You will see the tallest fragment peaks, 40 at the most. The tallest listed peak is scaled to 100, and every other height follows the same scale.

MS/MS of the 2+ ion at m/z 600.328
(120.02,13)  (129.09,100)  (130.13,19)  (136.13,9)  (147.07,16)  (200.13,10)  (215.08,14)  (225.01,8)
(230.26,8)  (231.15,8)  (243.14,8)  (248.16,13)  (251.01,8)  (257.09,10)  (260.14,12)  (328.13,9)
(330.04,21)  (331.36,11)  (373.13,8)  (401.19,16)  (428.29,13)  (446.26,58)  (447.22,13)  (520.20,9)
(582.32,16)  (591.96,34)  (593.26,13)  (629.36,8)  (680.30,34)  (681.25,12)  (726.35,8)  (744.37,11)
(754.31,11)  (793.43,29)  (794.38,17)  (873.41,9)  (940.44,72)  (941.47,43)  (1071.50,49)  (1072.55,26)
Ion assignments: 260.14 = y2; 593.26 = y5; 793.43 = b7; 940.44 = b8; 129.09 = y1-H2O; 243.14 = y2-NH3; 147.07 = y1 or a2; 120.02 = imm F; 136.13 = imm Y; 794.38 = b7 M+1; 941.47 = b8 M+1
Call: SSRYLGEFLK (prob. 0.80); alternatively QEYMKIFLK (prob. 0.15)
Observed mass: 1198.641 Da

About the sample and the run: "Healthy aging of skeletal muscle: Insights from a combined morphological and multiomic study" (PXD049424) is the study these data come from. Material from Homo sapiens was analysed. Label-free proteomic profiling of healthy human skeletal muscle biopsies from two groups, to describe molecular differences in muscle under physiological conditions. The proteomes of the two groups were compared as part of a combined morphological, transcriptomic and proteomic study. Conditions of this sample: material: skeletal muscle biopsy; clinical group: healthy (no neuromuscular disorder); extract: whole tissue protein lysate, tryptic digest. The digestion used trypsin. Spectra were acquired by HCD fragmentation; the instrument was Orbitrap Fusion Lumos. Fragment tolerance: 0.5 m/z.